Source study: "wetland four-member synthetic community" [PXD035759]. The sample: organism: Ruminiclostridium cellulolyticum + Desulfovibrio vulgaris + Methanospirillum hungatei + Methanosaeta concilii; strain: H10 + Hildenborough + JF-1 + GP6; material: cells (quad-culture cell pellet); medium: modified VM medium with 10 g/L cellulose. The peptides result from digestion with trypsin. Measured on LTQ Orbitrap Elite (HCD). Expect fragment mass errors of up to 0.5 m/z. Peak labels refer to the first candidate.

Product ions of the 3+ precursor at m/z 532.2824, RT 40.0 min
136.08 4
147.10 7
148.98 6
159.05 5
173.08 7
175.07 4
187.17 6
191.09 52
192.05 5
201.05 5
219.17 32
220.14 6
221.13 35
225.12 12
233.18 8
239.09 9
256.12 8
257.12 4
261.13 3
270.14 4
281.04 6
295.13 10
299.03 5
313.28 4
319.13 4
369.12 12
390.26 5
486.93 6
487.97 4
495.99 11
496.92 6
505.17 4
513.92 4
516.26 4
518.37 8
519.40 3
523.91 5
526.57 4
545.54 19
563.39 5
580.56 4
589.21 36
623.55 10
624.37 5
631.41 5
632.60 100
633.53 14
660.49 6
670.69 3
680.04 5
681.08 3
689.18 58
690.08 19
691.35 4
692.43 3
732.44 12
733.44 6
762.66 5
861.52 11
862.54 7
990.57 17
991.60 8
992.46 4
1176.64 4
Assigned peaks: y1+ +K (147.10); y3+ +GD (319.13); y4+ +A (390.26); y5+ +K (518.37); y6+ +L (631.41); y7+ +T (732.44); y8+ +E (861.52); y9+ +E (990.57); y9++ (495.99); y10++ +V (545.54); y11+ +S (1176.64); y11++ (589.21); y12++ +S (632.60); y13++ +I (689.18); y14++ +F (762.66); b2+ +AF (219.17); y12-H2O++ (623.55); a2+ (191.09); y5+ 13C (519.40); y7+ 13C (733.44); y8+ 13C (862.54); y9+ 13C (991.60)
Hits:
- AFISSVEETLKAGDK: secure, 99%
Modified residues: none; Molecular formula: C70H115N17O25; Calculated mass: 1593.8250 Da; Precursor mass error: +0.2 ppm; Share of listed intensity explained: 60%; Backbone bonds with an ion: 13 of 14; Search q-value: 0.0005; Source protein: Histone family protein DNA-binding protein (Ccel_2424, B8I5L8); Location: 27-41; Protein's organism: Ruminiclostridium cellulolyticum; Observed mass: 1593.825 Da; Specificity: one end was not made by the enzyme